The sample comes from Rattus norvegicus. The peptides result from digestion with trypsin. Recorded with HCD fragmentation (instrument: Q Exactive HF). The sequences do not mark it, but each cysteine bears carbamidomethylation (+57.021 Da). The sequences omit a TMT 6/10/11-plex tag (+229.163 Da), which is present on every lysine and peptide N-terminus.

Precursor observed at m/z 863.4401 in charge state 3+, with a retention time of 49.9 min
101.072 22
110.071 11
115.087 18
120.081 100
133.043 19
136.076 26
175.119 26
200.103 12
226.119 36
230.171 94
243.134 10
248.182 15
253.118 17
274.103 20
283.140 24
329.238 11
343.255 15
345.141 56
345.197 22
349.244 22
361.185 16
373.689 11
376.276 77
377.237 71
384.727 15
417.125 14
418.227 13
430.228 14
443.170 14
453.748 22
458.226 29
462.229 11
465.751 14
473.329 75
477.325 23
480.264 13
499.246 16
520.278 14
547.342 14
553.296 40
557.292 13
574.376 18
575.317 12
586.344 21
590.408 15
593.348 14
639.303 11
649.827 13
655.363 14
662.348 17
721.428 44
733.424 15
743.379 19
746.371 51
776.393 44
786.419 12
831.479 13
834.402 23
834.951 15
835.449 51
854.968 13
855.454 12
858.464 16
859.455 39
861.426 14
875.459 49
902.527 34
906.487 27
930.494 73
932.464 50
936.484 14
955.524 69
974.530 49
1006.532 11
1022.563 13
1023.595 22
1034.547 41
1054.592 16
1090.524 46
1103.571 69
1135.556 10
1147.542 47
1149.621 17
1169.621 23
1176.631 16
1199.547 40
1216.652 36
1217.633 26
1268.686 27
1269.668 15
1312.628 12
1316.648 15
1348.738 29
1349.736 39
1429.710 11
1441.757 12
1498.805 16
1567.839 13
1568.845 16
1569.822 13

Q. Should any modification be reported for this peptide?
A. Yes (deamidation on N1).

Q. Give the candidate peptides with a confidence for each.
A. {"N(deam)GLACLACGPQLEVVNSLTGER": "99%"}

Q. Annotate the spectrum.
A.
m/z 101.072: imm. Q
m/z 133.043: imm. C(cam)
m/z 175.119: y1
m/z 230.171: tag ion
m/z 283.140: GPQ internal
m/z 345.197: b1
m/z 361.185: y3
m/z 443.170: CGPQ internal
m/z 462.229: y4
m/z 575.317: y5
m/z 586.344: b4
m/z 662.348: y6
m/z 746.371: b5
m/z 776.393: y7
m/z 859.455: b6
m/z 875.459: y8
m/z 930.494: b7
m/z 974.530: y9
m/z 1090.524: b8
m/z 1103.571: y10
m/z 1147.542: b9
m/z 1216.652: y11
m/z 1441.757: y13
m/z 1498.805: y14